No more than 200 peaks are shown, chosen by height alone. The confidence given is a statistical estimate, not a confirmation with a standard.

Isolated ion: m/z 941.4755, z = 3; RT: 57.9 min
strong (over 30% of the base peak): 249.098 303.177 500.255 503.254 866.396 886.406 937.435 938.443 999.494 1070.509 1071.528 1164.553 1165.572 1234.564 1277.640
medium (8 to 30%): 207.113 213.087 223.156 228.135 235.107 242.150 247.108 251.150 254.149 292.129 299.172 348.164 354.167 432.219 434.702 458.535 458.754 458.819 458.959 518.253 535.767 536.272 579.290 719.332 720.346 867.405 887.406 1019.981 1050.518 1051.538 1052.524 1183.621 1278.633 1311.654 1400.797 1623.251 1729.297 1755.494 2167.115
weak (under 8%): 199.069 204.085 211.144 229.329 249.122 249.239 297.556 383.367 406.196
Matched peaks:
- internal YA-CO, 207.113
- a2, 223.156
- internal LN, 228.135
- internal YA, 235.107
- internal IQ, 242.150
- b2, 251.150
- internal QY, 292.129
- internal ALN, 299.172
- y3, 303.177
- b8-H2O(2+), 406.196
- y4, 432.219
- b9-H2O(2+), 434.702
- b10(2+), 500.255
- y5, 503.254
- b11(2+), 535.767
- b11(2+) isotope, 536.272
- b6-H2O, 579.290
- y7, 719.332
- y8, 866.396
- y8 isotope, 867.405
- b9, 886.406
- b9 isotope, 887.406
- y9, 937.435
- y9 isotope, 938.443
- b10, 999.494
- y10, 1050.518
- b11-H2O, 1052.524
- b11, 1070.509
- y11, 1164.553
- b12, 1183.621
- y12, 1277.640
- y12 isotope, 1278.633
- b13, 1311.654
Shortlist:
1. HLSTGTMTGLAIQYALNIAFSEAEGAR, confident, 99%
Theoretical neutral mass: 2821.4069 Da; Share of listed intensity explained: 67%; Taxon: Homo sapiens

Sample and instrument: Biological source: Homo sapiens. Experimental condition: health: Merkel cell carcinoma; material: extracellular vesicles (exosomes) from cell culture; strain: MCC13. Digestion enzyme: trypsin. Frag. method: HCD.